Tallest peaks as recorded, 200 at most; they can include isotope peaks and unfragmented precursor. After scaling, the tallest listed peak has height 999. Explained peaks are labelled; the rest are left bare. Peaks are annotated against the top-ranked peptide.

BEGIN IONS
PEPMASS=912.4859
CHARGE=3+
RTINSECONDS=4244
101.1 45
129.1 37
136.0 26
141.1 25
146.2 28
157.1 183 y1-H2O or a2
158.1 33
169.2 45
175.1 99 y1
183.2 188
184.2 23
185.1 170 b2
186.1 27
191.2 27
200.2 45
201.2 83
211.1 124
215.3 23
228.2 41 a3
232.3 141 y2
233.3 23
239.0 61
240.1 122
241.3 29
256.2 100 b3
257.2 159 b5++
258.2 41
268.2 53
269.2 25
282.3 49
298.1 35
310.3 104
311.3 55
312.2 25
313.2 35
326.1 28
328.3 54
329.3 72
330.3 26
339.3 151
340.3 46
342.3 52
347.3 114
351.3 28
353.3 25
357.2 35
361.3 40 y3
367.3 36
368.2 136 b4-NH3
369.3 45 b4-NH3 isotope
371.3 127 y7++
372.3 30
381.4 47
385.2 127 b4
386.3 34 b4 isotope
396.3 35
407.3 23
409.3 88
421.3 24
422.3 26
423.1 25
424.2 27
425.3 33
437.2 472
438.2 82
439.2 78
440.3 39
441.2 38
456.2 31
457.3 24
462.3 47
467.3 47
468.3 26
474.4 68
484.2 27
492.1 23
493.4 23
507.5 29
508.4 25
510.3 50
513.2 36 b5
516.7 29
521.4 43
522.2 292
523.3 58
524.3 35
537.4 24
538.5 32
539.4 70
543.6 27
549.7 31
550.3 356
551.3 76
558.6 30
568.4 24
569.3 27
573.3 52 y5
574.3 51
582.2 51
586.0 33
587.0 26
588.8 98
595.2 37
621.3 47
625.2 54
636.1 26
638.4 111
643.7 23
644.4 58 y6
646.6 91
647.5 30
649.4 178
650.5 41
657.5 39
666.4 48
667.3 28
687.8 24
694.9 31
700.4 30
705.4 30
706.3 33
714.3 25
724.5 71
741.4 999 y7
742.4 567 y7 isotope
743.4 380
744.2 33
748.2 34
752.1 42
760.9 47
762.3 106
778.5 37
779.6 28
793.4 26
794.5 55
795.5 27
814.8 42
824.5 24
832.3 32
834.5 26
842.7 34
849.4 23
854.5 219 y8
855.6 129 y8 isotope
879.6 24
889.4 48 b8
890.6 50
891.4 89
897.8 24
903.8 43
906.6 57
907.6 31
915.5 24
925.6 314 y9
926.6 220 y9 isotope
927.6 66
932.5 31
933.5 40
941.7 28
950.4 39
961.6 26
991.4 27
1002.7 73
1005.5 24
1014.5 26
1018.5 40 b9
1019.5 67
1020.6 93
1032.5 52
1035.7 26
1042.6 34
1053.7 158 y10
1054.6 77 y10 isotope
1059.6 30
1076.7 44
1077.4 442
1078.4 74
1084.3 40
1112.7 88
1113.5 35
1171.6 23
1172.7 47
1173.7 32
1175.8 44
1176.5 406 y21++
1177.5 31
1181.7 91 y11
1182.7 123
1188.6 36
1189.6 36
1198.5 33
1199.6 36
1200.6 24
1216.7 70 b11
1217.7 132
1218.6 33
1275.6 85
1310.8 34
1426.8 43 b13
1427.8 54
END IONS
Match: AIAEQGYREPTPIQQQAIPAVLEGR, probability 99%
Calculated monoisotopic mass: 2734.4402 Da
Share of listed intensity explained: 34%
Backbone bonds with an ion: 18 of 24
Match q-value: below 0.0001
Precursor neutral mass: 2734.436 Da
Stretches of unproven order: A1-I2, G6-R8, P10-T11, P12-I13, V21-L22

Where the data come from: Experimental condition: organism: Salmonella enterica serovar Typhimurium; material: cells; medium: M9CA medium with glucose. The protein sample was treated with trypsin for digestion. Source instrument: Orbitrap Fusion Lumos. MS2 resolution: low (0.5 m/z tolerance).